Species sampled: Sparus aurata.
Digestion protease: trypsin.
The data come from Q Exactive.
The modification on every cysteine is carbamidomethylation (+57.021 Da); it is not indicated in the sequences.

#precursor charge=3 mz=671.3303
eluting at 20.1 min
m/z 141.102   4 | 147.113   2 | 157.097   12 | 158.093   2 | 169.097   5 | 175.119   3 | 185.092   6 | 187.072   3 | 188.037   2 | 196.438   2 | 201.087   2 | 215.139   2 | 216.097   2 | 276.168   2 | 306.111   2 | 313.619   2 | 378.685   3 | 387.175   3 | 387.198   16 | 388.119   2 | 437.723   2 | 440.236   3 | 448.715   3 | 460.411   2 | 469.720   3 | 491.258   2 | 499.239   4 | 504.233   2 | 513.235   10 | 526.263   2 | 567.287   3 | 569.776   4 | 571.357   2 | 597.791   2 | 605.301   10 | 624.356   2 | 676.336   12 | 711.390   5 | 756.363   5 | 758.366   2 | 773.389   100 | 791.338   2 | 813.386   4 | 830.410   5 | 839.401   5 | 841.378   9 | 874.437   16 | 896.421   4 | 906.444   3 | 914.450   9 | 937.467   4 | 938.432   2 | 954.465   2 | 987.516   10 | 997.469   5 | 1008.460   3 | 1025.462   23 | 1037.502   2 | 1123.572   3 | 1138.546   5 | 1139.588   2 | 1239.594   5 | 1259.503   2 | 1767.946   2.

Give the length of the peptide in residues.
A total of 19 residues.

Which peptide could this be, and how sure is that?
SPPREGSQGELTPANSQTR (99%)

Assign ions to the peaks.
773.389 y7; 1025.462 b10; 387.198 y7²⁺; 874.437 y8; 157.097 a2; 676.336 y6; 513.235 b10²⁺; 605.301 y5; 987.516 y9; 914.450 y17²⁺; 185.092 b2; 169.097 internal PA; 756.363 y7-NH3; 997.469 a10; 839.401 b8; 1239.594 b12; 1138.546 b11; 569.776 b11²⁺; 896.421 b9; 141.102 internal PA-CO; 448.715 b9²⁺; 175.119 y1; 567.287 b5; 187.072 internal EG; 378.685 y7-NH3²⁺; 437.723 y8²⁺; 276.168 y2; 215.139 internal LT; 491.258 y4; 504.233 b10-H2O²⁺; 158.093 y1-NH3; 954.465 y18-NH3²⁺; 216.097 internal SQ